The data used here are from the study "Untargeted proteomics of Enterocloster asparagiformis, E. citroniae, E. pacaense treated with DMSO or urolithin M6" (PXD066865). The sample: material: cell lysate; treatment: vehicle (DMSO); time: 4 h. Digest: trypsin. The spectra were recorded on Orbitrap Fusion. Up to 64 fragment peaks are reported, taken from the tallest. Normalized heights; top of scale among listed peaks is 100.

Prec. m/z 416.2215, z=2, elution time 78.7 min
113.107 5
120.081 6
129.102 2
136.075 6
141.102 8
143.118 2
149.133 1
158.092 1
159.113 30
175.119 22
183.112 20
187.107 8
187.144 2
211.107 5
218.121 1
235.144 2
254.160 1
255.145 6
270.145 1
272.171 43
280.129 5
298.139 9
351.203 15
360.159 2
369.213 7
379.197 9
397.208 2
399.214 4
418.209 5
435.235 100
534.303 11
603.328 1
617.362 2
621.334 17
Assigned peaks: 175.119 [y1 +R], 272.171 [y2 +P], 435.235 [y3 +Y], 534.303 [y4 +V], 621.334 [y5 +S], 211.107 [b2 +(-17.03)-QV], 298.139 [b3 +S], 397.208 [b4 +V], 158.092 [y1-17], 254.160 [y2-18], 255.145 [y2-17], 418.209 [y3-17], 603.328 [y5-18], 280.129 [b3-18], 379.197 [b4-18], 183.112 [a2], 270.145 [a3], 369.213 [a4], 159.113 [internal VS-28], 187.107 [internal VS], 136.075 [immonium Y]
Possible sequences:
1) (-17.03)-QVSVYPR [0.99]
Modified residues: cyclisation to pyroglutamate on the N-terminus | Matched intensity: 86% | Bond coverage: 5 of 6 | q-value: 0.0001 | Neutral mass: 830.428 Da | Order not fixed by the main ion series: Q1-V2